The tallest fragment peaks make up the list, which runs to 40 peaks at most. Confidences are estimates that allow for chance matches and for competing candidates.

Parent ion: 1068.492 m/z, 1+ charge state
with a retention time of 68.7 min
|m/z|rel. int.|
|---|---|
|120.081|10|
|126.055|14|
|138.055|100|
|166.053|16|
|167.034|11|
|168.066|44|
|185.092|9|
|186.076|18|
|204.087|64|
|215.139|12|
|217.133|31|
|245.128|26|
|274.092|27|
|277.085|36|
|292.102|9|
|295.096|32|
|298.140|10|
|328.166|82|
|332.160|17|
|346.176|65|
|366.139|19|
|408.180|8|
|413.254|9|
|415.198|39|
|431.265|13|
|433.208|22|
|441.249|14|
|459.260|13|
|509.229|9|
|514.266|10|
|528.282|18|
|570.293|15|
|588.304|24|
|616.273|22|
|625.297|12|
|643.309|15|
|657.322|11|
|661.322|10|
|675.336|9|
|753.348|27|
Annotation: 166.053 -> y1 +M[Oxidation]; 295.096 -> y2 +E; 408.180 -> y3 +I; 433.208 -> b4; 661.322 -> b6 +LD; 277.085 -> y2-H2O; 415.198 -> b4-H2O; 528.282 -> b5-H2O; 643.309 -> b6-H2O; 120.081 -> imm F
Best hit: EFVGLDIEM[Oxidation] (tentative, 50%) / EVSPFTIEM[Oxidation] (tentative, 40%)
Measured neutral mass: 1067.485 Da

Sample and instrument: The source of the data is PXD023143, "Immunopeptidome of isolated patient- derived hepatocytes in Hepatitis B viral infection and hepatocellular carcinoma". This one is from Homo sapiens. The sample: extract: HLA-I bound peptides (immunoprecipitation). No protease step here; the peptides were measured undigested. Note that the data were acquired on Orbitrap Fusion Lumos with HCD fragmentation.